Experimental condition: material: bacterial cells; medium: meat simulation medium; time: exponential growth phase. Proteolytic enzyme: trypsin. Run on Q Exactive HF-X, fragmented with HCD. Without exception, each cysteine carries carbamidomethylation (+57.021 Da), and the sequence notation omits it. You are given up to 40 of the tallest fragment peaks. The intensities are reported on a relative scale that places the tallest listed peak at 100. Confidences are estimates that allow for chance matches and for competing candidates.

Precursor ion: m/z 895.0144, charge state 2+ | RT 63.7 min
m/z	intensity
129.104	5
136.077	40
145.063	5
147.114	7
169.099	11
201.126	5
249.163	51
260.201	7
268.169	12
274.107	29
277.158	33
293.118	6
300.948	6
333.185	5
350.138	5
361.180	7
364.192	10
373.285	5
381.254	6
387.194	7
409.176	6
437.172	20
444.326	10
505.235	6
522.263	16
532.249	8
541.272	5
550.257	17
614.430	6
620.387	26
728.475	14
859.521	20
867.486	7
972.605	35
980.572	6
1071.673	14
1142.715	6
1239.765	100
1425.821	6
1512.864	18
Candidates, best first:
1) YLSGEPAVLMNGIALLK | confident
Mods: none | Molecular formula: C82H137N19O23S | Monoisotopic mass: 1787.9855 Da | Precursor mass error: +16.0 ppm | Protein match: Pitrilysin family protein (RAK27_06505, A0AAW9K1V1) | Protein positions: 96-112 | Organism: Carnobacterium maltaromaticum | Observed mass: 1788.014 Da
Peak assignments: 147.114 [y1], 260.201 [y2], 373.285 [y3], 444.326 [y4], 614.430 [y6], 728.475 [y7], 859.521 [y8], 972.605 [y9], 1071.673 [y10], 1142.715 [y11], 1239.765 [y12], 620.387 [y12^2+], 1425.821 [y14], 1512.864 [y15], 277.158 [b2], 364.192 [b3], 550.257 [b5], 129.104 [y1-H2O], 532.249 [b5-H2O], 249.163 [a2], 522.263 [a5], 145.063 [int. SG], 169.099 [int. PA], 201.126 [int. LS], 268.169 [int. PAV], 274.107 [int. SGE], 381.254 [int. PAVL], 387.194 [int. LSGE], 136.077 [Y immonium]